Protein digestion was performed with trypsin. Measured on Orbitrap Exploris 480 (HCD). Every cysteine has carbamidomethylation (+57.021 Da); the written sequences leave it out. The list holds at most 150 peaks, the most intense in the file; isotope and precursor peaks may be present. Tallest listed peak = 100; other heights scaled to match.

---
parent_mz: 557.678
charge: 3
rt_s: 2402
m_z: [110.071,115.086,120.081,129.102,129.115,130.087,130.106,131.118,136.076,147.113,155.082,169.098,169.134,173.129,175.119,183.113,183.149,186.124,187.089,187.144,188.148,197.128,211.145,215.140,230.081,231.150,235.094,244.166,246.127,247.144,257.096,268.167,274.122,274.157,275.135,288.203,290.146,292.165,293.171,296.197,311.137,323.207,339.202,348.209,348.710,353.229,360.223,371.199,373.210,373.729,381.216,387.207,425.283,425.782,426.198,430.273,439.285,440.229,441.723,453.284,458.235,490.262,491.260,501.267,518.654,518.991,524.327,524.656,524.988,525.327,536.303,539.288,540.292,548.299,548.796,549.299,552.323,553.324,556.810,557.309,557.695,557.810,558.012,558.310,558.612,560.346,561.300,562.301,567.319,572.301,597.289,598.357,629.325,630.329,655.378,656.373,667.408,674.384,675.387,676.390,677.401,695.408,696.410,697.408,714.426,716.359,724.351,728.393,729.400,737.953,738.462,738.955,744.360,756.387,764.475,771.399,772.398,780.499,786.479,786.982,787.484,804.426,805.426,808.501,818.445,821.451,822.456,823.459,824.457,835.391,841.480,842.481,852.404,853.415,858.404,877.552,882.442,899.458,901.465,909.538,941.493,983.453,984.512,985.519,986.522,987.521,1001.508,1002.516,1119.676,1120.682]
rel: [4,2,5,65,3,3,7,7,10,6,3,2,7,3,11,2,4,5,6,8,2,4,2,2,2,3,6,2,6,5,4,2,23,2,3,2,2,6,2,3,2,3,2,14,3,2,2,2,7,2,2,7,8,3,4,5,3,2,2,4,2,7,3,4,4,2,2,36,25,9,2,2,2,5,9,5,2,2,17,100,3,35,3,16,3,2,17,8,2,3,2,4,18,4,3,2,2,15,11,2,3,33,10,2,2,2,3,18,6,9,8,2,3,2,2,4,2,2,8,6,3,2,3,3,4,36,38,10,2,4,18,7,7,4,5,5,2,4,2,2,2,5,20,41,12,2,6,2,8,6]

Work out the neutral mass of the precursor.
1670.012 Da, found by subtracting 1.00728 from the m/z and multiplying the difference by 3.

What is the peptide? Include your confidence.
VPGLGKPLTLPPKPEK
Probability correct: 0.99
Runners-up: -

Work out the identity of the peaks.
- 129.102: y1-H2O
- 130.087: y1-NH3
- 130.106: y1-H2O 13C
- 147.113: y1
- 169.134: a2
- 197.128: b2
- 268.167: b6-NH3²⁺
- 339.202: y6-H2O²⁺
- 348.209: y6²⁺
- 348.710: y6²⁺ 13C
- 373.210: y3
- 524.656: y15³⁺
- 524.988: y15³⁺ 13C
- 525.327: y15³⁺ 13C2
- 560.346: y10²⁺
- 598.357: y5
- 677.401: y6-H2O
- 695.408: y6
- 696.410: y6 13C
- 697.408: y6 13C2
- 737.953: y14²⁺
- 786.479: y15²⁺
- 786.982: y15²⁺ 13C
- 787.484: y15²⁺ 13C2
- 808.501: y7
- 909.538: y8
- 1119.676: y10
- 1120.682: y10 13C
Probably co-isolated: KYFLASLDR, 2+, precursor 556.81. Ions: y1 175.119, y2 290.146, b2 292.165, y4 490.262, y5 561.300, y6 674.384, y7 821.451, y8 984.512